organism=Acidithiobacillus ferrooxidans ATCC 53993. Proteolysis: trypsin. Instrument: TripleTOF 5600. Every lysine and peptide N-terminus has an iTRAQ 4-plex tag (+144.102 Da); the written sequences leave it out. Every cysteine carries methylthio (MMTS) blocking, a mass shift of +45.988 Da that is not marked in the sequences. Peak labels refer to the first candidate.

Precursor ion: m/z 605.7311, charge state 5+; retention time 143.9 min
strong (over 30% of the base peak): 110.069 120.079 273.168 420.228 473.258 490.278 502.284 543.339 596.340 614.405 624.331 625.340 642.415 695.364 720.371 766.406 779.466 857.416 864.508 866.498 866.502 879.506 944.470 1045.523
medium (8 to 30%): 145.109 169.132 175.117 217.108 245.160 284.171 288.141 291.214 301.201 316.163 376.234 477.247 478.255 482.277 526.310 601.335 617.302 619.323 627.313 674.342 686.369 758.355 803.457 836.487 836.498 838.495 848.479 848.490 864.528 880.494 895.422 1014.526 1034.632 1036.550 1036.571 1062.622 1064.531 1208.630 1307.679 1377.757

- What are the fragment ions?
  175.12 is y1; 490.28 is y4; 619.32 is y5; 720.37 is y6; 857.42 is y7; 944.47 is y8; 1045.52 is y9; 617.30 is y17+++; 543.34 is b3; 642.42 is b4; 779.47 is b5; 866.50 is b6; 482.28 is b7++; 1062.62 is b8; 1377.76 is b11; 473.26 is y4-NH3; 526.31 is b3-NH3; 848.49 is b6-H2O; 1307.68 is b23-H2O++; 1034.63 is a8; 110.07 is H immonium; 120.08 is F immonium; 145.11 is cleaved tag

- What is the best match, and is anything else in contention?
  RIEVHSPVLSDAIFSALTSHTEPAFR - 99%

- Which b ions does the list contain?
  b3, b4, b5, b6, b7, b8 and b11.